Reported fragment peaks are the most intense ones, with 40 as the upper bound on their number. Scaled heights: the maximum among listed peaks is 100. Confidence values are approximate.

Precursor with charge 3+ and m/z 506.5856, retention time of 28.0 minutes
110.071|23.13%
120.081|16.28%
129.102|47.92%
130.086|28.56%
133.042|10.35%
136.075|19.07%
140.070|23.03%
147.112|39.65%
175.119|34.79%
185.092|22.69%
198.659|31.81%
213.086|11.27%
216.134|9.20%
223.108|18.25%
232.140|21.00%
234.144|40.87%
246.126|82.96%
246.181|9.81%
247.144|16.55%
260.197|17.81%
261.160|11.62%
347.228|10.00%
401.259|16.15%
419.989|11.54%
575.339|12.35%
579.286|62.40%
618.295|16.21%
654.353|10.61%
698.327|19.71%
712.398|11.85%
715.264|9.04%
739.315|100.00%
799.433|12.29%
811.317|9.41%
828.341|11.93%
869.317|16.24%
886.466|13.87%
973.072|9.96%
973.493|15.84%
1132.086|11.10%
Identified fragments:
  129.102 y1-H2O
  234.144 y2
  147.112 y1
  130.086 y1-NH3
  110.071 H immonium
  973.493 y9
  886.466 y8
  575.339 y5
  799.433 y7
  712.398 y6
  213.086 b2-H2O
  347.228 y3
  216.134 y2-H2O
Call: ETINSSSSHDIISK (0.99)
Elemental formula: C62H104N18O26; Calculated mass: 1516.7369 Da; Precursor error: -1.3 ppm; Explained intensity: 30%; Bonds covered: 8 of 13; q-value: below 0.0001

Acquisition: The sample was prepared from Schistosoma mansoni. Experimental condition: material: esophageal fragment of adult worm; time: adult, 45 days after mouse infection. Protein cleavage by trypsin. The mass spectrometer was Q Exactive HF.